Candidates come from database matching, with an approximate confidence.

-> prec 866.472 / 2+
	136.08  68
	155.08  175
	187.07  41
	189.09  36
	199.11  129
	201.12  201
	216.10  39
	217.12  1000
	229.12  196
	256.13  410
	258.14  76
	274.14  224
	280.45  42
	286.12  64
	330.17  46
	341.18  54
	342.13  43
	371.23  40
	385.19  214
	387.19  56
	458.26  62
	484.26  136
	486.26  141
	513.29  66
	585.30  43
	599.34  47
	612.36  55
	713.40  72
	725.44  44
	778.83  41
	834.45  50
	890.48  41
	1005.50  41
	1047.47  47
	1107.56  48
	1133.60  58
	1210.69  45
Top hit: VETGVLKPGMVVTFGPT (99%)
Calculated mass: 1730.9277 Da | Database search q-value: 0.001 | Termini: one end was not made by the enzyme
Annotation: [(217.12, "y2 +PT"), (274.14, "y3 +G"), (1005.50, "y10"), (1133.60, "y11 +K"), (229.12, "b2 +VE"), (330.17, "b3 +T"), (387.19, "b4 +G"), (486.26, "b5 +V"), (599.34, "b6 +L"), (1210.69, "b12"), (199.11, "y2-H2O"), (256.13, "y3-H2O"), (201.12, "a2"), (458.26, "a5"), (155.08, "int PG"), (258.14, "int TGV"), (286.12, "int PGM"), (371.23, "int TGVL"), (385.19, "int PGMV"), (484.26, "int PGMVV"), (585.30, "int PGMVVT")]

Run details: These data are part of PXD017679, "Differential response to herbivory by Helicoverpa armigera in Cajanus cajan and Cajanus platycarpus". Sample: Cajanus cajan. Recorded for this sample: material: leaf. Protein digestion was performed with trypsin. Measured on Q Exactive HF.